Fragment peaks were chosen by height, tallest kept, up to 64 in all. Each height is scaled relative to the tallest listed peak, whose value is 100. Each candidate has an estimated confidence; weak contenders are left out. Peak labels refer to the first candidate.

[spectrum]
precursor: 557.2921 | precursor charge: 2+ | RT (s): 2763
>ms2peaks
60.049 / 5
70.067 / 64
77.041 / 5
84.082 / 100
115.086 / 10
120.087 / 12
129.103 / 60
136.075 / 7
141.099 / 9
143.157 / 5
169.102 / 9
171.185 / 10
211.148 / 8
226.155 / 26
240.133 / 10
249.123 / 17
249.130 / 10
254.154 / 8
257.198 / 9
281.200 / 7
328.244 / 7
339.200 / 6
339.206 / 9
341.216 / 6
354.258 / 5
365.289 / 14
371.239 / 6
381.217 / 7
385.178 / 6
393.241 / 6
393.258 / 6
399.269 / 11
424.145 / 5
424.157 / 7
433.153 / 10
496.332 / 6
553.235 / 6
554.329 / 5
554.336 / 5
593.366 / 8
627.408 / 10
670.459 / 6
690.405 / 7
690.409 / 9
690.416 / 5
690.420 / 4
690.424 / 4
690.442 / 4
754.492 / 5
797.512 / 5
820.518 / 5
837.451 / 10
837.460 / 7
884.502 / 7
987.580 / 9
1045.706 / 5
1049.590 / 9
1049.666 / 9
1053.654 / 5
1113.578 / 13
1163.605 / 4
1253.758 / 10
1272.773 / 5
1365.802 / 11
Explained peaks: 70.067 (imm. P); 84.082 (imm. K-17); 249.123 (a2); 381.217 (y3); 424.157 (b3); 593.366 (y5); 690.420 (y6); 837.451 (y7)
Match: FEM[+15.9949]PVLKSF (95%)
PTMs: oxidation on M3
Elemental formula: C53H80N10O14S
Precursor mass error: +10.8 ppm
Share of listed intensity explained: 31%
Bonds covered: 4 of 8
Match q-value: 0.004
Species: Homo sapiens
Order taken from the database: F1-E2, V5-L6, K7-F9

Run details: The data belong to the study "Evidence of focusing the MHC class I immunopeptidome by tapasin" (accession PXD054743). The sample is from Homo sapiens. The study asks whether the peptide-editing chaperone tapasin focuses the MHC class I peptide repertoire toward high-affinity ligands. MHC class I peptides were eluted from 721.220 cells engineered to express tapasin and one of three closely related allomorphs: HLA-B*44:02 (tapasin dependent), HLA-B*44:05 (tapasin independent) or HLA-B*44:05 W147A (tapasin dependent). The peptides of each line were fractionated into pools and analysed by mass spectrometry. No protease digestion was performed before the peptides were measured. Instrument used: TripleTOF 5600.